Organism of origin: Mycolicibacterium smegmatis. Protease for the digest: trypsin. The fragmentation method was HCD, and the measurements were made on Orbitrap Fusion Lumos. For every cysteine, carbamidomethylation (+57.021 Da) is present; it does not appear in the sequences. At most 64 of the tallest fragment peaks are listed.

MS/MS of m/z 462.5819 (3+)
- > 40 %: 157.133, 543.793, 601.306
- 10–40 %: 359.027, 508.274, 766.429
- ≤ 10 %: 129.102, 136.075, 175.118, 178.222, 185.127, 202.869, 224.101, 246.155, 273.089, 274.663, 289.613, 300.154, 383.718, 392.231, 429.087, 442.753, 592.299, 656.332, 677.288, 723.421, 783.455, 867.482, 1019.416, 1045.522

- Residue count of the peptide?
  The peptide is 13 residues long.

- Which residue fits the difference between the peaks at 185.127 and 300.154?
  The residue matching the gap of 115.027 is aspartate (D), residue mass 115.027.

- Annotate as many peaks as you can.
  {"y1": 175.12, "y7": 783.46, "y7^2+": 392.23, "y8^2+": 442.75, "y9^2+": 508.27, "y10^2+": 543.79, "y11^2+": 601.31, "b2": 185.13, "b3": 300.15, "y7-NH3": 766.43, "y7-NH3^2+": 383.72, "y8-NH3": 867.48, "y11-H2O^2+": 592.30, "a2": 157.13}

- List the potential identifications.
  AIDAMTPIGRGQR
Estimated confidence: secure, 99%

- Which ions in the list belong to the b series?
  b2 and b3.

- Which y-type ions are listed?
  y1, y7, y8, y9, y10 and y11.